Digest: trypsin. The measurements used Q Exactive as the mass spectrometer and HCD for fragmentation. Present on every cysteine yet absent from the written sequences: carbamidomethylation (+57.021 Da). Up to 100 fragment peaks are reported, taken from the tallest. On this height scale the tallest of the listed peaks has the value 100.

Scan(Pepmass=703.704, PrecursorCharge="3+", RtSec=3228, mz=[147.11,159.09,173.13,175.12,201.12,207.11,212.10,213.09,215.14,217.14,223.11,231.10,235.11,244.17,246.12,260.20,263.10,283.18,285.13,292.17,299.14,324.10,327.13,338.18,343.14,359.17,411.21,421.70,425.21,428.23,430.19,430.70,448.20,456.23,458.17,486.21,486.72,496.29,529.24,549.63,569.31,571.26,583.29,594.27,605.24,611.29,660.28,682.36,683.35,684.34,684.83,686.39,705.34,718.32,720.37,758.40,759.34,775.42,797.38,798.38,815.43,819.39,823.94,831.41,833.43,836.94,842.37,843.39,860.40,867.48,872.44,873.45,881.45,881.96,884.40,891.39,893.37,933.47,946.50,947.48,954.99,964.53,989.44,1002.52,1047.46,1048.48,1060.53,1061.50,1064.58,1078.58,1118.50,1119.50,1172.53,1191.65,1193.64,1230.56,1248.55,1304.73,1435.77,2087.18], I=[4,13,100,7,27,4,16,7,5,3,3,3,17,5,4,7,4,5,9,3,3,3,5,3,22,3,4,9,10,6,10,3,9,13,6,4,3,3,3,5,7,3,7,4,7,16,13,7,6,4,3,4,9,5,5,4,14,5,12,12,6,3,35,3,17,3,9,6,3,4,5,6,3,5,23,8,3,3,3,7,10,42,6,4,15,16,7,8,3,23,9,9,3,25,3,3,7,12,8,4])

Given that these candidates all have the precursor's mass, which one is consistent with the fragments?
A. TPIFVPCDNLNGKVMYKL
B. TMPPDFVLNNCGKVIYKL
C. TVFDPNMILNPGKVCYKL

C, i.e. TVFDPNMILNPGKVCYKL.

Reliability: firm, 99%
Marked peaks: a2 (173.13), b2 (201.12), y2 (260.20), internal-PGK (283.18), internal-DPN (327.13), internal-PNM (343.14), internal-NMI (359.17), internal-PNMI (456.23), internal-DPNM (458.17), internal-PNMIL (569.31), y4 (583.29), y5 (682.36), internal-PNMILN (683.35), internal-PGKVCY (705.34), y13++ (775.42), y14-NH3++ (815.43), y14++ (823.94), y7 (867.48), y15-H2O++ (872.44), y15++ (881.45), y15++ iso1 (881.96), y16++ (954.99), y8 (964.53), y9 (1078.58), y10 (1191.65), y11 (1304.73), y12 (1435.77)